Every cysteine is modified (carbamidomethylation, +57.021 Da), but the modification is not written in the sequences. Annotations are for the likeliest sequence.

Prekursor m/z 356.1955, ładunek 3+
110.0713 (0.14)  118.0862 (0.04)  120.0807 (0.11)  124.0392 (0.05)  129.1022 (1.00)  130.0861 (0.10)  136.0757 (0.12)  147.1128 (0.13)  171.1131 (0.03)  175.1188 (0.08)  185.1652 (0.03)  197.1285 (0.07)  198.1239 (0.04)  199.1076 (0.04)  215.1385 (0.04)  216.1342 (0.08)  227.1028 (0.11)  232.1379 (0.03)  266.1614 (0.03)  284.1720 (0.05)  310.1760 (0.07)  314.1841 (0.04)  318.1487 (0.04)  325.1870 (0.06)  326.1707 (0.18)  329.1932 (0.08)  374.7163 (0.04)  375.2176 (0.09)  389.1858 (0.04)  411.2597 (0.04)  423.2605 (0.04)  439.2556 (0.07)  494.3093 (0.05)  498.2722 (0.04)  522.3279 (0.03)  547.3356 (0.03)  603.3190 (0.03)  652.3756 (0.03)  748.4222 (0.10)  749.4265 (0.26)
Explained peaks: 147.1128 [y1]; 284.1720 [y2]; 494.3093 [y4]; 749.4265 [y7]; 375.2176 [y7++]; 318.1487 [b3]; 389.1858 [b4]; 129.1022 [y1-H2O]; 130.0861 [y1-NH3]; 266.1614 [y2-H2O]; 325.1870 [b4-CH4SO]; 110.0713 [imm H]
Ranked matches:
* M[Oxidation]GIAPSPIHK (99%)
Modifications: oxidation on M1
Mass error: +0.5 ppm
Observed mass: 1065.565 Da
Peptide ends: one end was not made by the enzyme

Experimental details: Digestion protease: trypsin. Instrument used: Orbitrap Exploris 480. Fragmentation used: HCD.